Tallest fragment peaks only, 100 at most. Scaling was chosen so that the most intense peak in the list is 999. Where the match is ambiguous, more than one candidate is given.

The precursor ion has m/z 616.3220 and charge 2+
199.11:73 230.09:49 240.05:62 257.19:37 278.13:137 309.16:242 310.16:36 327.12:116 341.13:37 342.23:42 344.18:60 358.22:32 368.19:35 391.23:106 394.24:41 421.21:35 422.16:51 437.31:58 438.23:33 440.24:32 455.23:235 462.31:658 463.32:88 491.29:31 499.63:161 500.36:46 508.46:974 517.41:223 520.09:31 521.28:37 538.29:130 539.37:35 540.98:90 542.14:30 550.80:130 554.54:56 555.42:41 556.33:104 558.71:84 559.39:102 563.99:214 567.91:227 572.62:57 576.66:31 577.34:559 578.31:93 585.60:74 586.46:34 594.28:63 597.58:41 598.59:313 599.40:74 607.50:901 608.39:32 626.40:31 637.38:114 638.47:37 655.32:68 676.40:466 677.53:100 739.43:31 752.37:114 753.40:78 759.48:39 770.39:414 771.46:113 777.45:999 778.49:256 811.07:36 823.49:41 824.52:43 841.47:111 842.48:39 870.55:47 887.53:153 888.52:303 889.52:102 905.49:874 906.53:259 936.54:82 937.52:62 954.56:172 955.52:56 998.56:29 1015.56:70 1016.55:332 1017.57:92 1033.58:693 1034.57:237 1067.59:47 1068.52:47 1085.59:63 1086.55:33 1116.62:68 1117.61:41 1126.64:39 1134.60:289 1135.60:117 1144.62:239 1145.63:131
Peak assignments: 278.13 [y2], 391.23 [y3], 462.31 [y4], 577.34 [y5], 676.40 [y6], 777.45 [y7], 905.49 [y8], 1033.58 [y9], 517.41 [y9^2+], 1134.60 [y10], 567.91 [y10^2+], 199.11 [b2], 327.12 [b3], 455.23 [b4], 556.33 [b5], 655.32 [b6], 770.39 [b7], 841.47 [b8], 954.56 [b9], 1085.59 [b10], 759.48 [y7-18], 887.53 [y8-18], 888.52 [y8-17], 1015.56 [y9-18], 1016.55 [y9-17], 508.46 [y9-18^2+], 1116.62 [y10-18], 309.16 [b3-18], 437.31 [b4-18], 538.29 [b5-18], 637.38 [b6-18], 752.37 [b7-18], 823.49 [b8-18], 936.54 [b9-18], 1067.59 [b10-18], 1068.52 [b10-17], 607.50 [precursor-18^2+], 463.32 [y4 isotope], 578.31 [y5 isotope], 677.53 [y6 isotope], 771.46 [b7 isotope], 778.49 [y7 isotope], 842.48 [b8 isotope], 889.52 [y8-17 isotope], 906.53 [y8 isotope], 955.52 [b9 isotope], 1017.57 [y9-17 isotope], 1034.57 [y9 isotope], 1086.55 [b10 isotope], 1135.60 [y10 isotope]
Peptide matches:
#1 PTQQTVDALMK, probability 0.99
Formula: C52H90N14O18S
Error: +1.3 ppm
Share of listed intensity explained: 79%
From protein: Small ribosomal subunit protein uS10 (rpsJ, A0A7W7ZB47)
Position in protein: 79-89
Measured neutral mass: 1230.629 Da
Peptide ends: one end was not made by the enzyme
Residues whose order the peaks leave open: none

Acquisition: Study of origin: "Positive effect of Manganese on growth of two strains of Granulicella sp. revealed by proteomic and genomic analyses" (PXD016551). Sample species: Granulicella sp. The study tests how manganese, the trace element that best enhanced growth, changes the cytosolic proteome of two Acidobacteria strains (Granulicella sp. 5B5 and WH15) isolated from decaying wood. Cultures grown in PSYL5 medium with MnCl2 or without trace elements were harvested at day 4 in triplicate, and protein lanes were cut into gel slices for LC-MS/MS. Conditions of this sample: strain: 5B5; genome: CP046444; material: cells (cytosolic protein extract); time: day 4 of growth; medium: PSYL5 medium. Proteins were proteolysed with trypsin. Peptides were fragmented with CID and the spectra were recorded on LTQ Orbitrap Velos. Fragment m/z values are accurate only to about 0.5.